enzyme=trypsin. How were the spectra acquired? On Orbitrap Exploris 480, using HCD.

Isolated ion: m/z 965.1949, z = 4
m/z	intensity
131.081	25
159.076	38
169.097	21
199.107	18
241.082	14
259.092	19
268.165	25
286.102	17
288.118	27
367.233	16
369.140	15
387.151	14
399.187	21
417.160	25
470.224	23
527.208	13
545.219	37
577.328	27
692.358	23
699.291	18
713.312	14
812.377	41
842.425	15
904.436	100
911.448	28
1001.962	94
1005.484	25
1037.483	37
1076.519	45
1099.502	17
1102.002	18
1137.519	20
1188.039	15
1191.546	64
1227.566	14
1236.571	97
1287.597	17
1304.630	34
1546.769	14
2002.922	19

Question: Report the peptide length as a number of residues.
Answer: Number of residues: 37.

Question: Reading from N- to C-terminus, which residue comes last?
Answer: Arginine, R.

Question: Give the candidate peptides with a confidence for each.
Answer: SAEEQPAVVSESATPTAEAPEDDNKIDATPDDTTLSR - 0.99

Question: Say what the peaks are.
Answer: 904.436 y8, 1236.571 y23(2+), 1001.962 y18(2+), 1191.546 y11, 1076.519 y10, 812.377 b8, 159.076 b2, 1037.483 y19(2+), 545.219 b5, 1304.630 y12, 911.448 b9, 288.118 b3, 577.328 y5, 1005.484 y9, 268.165 internal PAV, 417.160 b4, 131.081 a2, 470.224 internal PTAEA, 692.358 y6, 169.097 internal PA, 399.187 internal PTAE, 1137.519 y21(2+), 259.092 internal EE, 2002.922 y18, 199.107 internal TP, 1102.002 y20(2+), 699.291 internal PEDDNK, 1287.597 y12-NH3, 367.233 internal PAVV, 369.140 internal EEQ-H2O, 1188.039 y22(2+), 1546.769 y14, 387.151 internal EEQ, 1227.566 y23-H2O(2+), 713.312 b7, 241.082 internal EE-H2O, 527.208 b5-H2O

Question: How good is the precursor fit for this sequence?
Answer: That is an error of -2.7 ppm, since the calculated m/z is 965.1975.

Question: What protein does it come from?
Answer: Uncharacterized protein (MARPO_0081s0068, A0A2R6WKH0), residues 2361 to 2397.

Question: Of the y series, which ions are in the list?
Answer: y5, y6, y8, y9, y10, y11, y12, y14, y18, y19, y20, y21, y22 and y23.

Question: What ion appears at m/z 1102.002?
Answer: That peak, m/z 1102.002, is y20(2+): the last 20 residues (EAPEDDNKIDATPDDTTLSR), charge 2+.